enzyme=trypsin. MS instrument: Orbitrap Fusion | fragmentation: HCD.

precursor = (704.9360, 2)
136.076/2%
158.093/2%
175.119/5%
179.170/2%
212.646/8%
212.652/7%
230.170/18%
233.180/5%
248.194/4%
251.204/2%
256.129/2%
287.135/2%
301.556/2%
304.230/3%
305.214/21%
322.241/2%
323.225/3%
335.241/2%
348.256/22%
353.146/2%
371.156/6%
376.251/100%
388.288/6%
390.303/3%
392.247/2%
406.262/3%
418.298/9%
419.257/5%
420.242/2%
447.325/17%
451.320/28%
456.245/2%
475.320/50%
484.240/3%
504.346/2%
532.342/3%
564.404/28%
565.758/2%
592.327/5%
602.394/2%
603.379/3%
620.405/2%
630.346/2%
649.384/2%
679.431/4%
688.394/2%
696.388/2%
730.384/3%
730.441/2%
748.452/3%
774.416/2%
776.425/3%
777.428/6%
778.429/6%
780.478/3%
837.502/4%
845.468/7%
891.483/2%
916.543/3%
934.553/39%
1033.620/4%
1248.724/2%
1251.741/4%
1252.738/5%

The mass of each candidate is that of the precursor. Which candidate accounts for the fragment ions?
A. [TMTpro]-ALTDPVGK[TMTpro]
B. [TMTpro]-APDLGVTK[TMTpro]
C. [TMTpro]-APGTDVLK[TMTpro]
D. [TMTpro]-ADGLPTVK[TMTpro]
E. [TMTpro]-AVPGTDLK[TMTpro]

[TMTpro]-AVPGTDLK[TMTpro], option E. Compare the matched b and y ions: 3 for A, 3 for B, 5 for C, 3 for D and 12 for E.

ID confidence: 99%
Explained peaks: internal PGT at 256.129, cleaved tag at 305.214, a1 at 348.256, internal PGTD at 371.156, b1 at 376.251, y5++ at 419.257, a2 at 447.325, y1 at 451.320, b2 at 475.320, internal PGTDL at 484.240, y2 at 564.404, y3 at 679.431, b5 at 730.441, y4 at 780.478, y5 at 837.502, b6 at 845.468, y6-H2O at 916.543, y6 at 934.553, y7 at 1033.620